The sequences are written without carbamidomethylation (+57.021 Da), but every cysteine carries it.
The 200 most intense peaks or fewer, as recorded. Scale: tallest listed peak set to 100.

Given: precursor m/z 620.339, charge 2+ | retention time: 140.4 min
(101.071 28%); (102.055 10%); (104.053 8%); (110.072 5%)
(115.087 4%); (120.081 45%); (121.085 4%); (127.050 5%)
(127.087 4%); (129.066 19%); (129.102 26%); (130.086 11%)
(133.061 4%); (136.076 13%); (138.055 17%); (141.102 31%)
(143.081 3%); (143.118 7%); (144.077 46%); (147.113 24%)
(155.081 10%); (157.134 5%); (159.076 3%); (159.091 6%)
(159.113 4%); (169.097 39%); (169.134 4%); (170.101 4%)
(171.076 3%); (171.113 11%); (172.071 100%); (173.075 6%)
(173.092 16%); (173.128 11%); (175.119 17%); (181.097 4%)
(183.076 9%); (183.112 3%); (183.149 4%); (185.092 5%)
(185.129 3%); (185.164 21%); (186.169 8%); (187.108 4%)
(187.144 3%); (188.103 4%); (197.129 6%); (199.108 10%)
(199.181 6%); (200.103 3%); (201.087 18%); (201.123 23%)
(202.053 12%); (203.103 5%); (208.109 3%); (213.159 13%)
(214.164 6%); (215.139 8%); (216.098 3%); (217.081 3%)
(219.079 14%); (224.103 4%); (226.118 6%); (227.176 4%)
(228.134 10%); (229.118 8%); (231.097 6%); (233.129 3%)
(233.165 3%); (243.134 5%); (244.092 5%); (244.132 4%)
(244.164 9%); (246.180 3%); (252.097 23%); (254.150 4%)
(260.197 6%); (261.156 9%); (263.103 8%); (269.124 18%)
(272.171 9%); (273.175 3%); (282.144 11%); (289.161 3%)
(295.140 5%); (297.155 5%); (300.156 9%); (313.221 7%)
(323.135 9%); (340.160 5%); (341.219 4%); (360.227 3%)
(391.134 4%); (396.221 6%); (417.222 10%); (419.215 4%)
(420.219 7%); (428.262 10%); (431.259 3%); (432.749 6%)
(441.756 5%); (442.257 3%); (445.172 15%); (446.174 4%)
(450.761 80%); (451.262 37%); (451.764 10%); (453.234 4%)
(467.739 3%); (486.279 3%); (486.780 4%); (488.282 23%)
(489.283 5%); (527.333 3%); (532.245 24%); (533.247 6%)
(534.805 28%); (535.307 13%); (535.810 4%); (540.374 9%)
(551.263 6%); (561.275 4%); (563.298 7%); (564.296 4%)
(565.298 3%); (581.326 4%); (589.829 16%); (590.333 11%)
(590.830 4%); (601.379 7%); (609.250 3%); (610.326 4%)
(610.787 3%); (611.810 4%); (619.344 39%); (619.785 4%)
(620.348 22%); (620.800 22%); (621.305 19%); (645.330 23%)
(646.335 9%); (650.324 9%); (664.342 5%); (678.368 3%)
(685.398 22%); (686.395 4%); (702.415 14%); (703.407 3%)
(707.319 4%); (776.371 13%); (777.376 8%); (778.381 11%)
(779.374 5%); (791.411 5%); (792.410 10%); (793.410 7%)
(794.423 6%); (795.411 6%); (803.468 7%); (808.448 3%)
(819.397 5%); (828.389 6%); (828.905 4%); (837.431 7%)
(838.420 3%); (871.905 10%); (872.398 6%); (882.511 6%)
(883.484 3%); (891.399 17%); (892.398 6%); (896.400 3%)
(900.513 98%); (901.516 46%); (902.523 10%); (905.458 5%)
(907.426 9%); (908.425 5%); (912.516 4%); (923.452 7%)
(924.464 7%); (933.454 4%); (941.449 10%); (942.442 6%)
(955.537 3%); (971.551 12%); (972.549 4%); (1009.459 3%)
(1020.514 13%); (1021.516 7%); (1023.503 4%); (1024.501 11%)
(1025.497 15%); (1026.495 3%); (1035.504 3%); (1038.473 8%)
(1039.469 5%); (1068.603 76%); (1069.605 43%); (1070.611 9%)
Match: [Carbamyl]-QPAPTTIGGLNK, 0.99
Explained intensity: 48%; Cleavages seen: 9 of 11; Organism: Homo sapiens; Neutral mass: 1238.663 Da
What each peak is:
147.113 y1
261.156 y2
431.259 y4
488.282 y5
702.415 y7
803.468 y8
900.513 y9
450.761 y9(2+)
971.551 y10
486.279 y10(2+)
1068.603 y11
534.805 y11(2+)
172.071 b1
269.124 b2
340.160 b3
129.102 y1-18
130.086 y1-17
244.132 y2-17
882.511 y9-18
883.484 y9-17
441.756 y9-18(2+)
252.097 b2-17
323.135 b3-17
791.411 b8-18
144.077 a1
141.102 internal PA-28
143.118 internal IG-28
169.097 internal PA
171.113 internal IG
181.097 internal PT-18
185.092 internal TT-18
187.144 internal TI-28
197.129 internal TI-18
199.108 internal PT
203.103 internal TT
215.139 internal TI
228.134 internal LN
282.144 internal PTT-18
300.156 internal PTT
341.219 internal IGGL
581.326 internal PAPTTI
101.071 imm. Q
170.101 internal PA 13C
173.075 b1 13C
442.257 y9-18(2+) 13C
451.262 y9(2+) 13C
451.764 y9(2+) 13C2
486.780 y10(2+) 13C
489.283 y5 13C
535.307 y11(2+) 13C
535.810 y11(2+) 13C2
901.516 y9 13C
902.523 y9 13C2
972.549 y10 13C
1069.605 y11 13C
1070.611 y11 13C2

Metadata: The biological source of the sample is Homo sapiens. The sample: material: primary fallopian tube epithelial cells. Proteolytic enzyme: trypsin. The method of fragmentation was HCD.